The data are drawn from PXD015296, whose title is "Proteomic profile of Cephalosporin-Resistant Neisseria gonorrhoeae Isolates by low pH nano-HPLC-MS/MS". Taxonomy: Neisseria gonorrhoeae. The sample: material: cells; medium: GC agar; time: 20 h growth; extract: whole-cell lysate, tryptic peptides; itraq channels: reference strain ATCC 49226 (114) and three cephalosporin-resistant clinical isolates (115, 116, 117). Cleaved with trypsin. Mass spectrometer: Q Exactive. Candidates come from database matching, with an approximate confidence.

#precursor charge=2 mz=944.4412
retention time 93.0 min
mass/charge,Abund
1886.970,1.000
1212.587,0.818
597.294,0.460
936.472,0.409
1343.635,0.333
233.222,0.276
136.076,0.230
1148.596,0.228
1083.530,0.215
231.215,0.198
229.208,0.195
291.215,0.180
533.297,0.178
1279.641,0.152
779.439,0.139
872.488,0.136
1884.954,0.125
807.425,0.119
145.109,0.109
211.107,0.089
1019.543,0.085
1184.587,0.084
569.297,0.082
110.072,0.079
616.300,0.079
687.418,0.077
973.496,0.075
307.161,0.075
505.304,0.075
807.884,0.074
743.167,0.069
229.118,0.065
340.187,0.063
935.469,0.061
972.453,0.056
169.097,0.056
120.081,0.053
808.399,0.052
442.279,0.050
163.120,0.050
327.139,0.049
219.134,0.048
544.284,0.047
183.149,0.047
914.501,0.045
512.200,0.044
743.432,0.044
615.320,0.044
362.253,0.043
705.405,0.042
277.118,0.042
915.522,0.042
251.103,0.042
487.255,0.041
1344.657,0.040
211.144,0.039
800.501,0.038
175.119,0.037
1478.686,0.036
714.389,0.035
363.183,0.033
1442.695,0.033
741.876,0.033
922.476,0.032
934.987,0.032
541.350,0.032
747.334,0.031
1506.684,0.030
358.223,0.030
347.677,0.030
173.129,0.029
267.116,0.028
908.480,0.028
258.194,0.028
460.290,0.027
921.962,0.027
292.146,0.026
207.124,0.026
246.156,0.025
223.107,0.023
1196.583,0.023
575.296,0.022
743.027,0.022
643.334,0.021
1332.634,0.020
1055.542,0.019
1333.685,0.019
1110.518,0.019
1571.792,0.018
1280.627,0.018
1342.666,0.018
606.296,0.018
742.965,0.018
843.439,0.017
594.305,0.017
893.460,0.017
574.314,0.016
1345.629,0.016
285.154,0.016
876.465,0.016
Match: (+144.10)-M(+15.99)APHPLEFEMYYSL
Estimated confidence: near certain, 99%
Chemical formula: C85[13C]3H126N17[15N]O24S2
Error: -1.4 ppm
Matched intensity: 45%
Observed mass: 1886.868 Da
Fragment ions:
219.134	y(2)
292.146	b(1)
363.183	b(2)
597.294	b(4)
807.425	b(6)
936.472	b(7)
1083.530	b(8)
1212.587	b(9)
1343.635	b(10)
1506.684	b(11)
533.297	b(4)-CH4SO
743.432	b(6)-CH4SO
1019.543	b(8)-CH4SO
1442.695	b(11)-CH4SO
569.297	a(4)
779.439	a(6)
908.480	a(7)
1055.542	a(8)
1184.587	a(9)
1478.686	a(11)
340.187	internal-PLE
487.255	internal-PLEF
616.300	internal-PLEFE
747.334	internal-PLEFEM
110.072	immonium H
120.081	immonium F
136.076	immonium Y
145.109	cleaved tag